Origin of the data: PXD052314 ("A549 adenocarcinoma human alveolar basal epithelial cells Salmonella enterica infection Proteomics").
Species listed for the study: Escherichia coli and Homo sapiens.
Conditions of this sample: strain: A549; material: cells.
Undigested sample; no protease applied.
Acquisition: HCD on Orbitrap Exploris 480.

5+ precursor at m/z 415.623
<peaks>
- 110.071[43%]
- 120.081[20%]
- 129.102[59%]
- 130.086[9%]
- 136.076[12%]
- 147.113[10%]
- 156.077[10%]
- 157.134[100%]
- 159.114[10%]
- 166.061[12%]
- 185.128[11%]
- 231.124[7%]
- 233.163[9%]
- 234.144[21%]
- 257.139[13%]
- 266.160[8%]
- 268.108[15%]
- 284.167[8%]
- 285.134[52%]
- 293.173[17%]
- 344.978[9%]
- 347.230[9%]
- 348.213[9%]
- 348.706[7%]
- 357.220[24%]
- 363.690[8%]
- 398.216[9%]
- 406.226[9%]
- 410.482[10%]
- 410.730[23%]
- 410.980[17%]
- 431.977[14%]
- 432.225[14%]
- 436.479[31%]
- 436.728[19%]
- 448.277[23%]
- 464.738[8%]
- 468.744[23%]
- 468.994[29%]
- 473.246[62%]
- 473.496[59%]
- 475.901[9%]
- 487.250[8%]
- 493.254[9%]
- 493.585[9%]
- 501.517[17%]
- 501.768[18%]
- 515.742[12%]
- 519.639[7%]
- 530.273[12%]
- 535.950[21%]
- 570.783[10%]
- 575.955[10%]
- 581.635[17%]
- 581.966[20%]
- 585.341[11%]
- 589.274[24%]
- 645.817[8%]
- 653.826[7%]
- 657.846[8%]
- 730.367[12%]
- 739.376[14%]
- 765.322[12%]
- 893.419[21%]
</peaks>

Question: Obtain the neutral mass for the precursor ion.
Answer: 2073.079 Da. Working: subtract the proton mass 1.00728 from the m/z, then multiply by 5.

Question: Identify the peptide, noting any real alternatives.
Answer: AIFHKYSGREGDKHTLSK
Reliability: 99%

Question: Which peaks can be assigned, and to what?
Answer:
  147.113 y1+ +K
  234.144 y2+ +S
  347.230 y3+ +L
  448.277 y4+ +T
  585.341 y5+ +H
  293.173 y5++
  357.220 y6++ +K
  657.846 y12++
  739.376 y13++ +Y
  493.254 y13+++
  535.950 y14+++ +K
  581.635 y15+++ +H
  185.128 b2+ +AI
  129.102 y1-H2O+
  130.086 y1-NH3+
  284.167 y5-H2O++
  348.213 y6-H2O++
  348.706 y6-NH3++
  406.226 y7-NH3++
  730.367 y13-H2O++
  157.134 a2+
  110.071 imm(H)
  120.081 imm(F)
  136.076 imm(Y)
  493.585 y13+++ 13C
  581.966 y15+++ 13C

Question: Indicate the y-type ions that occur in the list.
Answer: y1, y2, y3, y4, y5, y6, y12, y13, y14 and y15.

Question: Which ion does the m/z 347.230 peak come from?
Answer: m/z: 347.230 | Ion: y3+ | Description: the last 3 residues (LSK), charge 1+

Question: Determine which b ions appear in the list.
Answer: b2.